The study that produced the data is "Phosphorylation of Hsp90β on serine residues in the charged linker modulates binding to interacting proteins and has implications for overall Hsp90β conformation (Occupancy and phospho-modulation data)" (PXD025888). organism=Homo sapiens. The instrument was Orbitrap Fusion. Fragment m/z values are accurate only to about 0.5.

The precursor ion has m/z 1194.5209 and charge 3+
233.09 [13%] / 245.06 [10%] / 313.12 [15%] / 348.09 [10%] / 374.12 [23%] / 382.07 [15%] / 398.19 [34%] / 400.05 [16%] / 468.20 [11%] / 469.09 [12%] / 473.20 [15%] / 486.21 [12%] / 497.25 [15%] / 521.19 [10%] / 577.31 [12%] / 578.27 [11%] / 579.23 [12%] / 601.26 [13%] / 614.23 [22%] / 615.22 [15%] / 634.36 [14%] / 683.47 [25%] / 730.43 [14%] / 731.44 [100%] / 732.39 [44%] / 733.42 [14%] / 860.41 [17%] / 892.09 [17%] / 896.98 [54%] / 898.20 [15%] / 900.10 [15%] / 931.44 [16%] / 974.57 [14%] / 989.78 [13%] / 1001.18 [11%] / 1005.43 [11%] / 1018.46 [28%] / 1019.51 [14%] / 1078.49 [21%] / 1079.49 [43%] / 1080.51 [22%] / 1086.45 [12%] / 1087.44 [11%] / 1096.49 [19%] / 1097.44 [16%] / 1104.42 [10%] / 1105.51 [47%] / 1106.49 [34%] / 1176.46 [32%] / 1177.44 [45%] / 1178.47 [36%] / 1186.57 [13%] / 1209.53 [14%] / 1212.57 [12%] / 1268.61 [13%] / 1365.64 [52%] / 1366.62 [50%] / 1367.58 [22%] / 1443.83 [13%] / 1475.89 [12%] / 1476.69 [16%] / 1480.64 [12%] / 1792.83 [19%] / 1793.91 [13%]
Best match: no peptide assigned
Precursor neutral mass: 3580.541 Da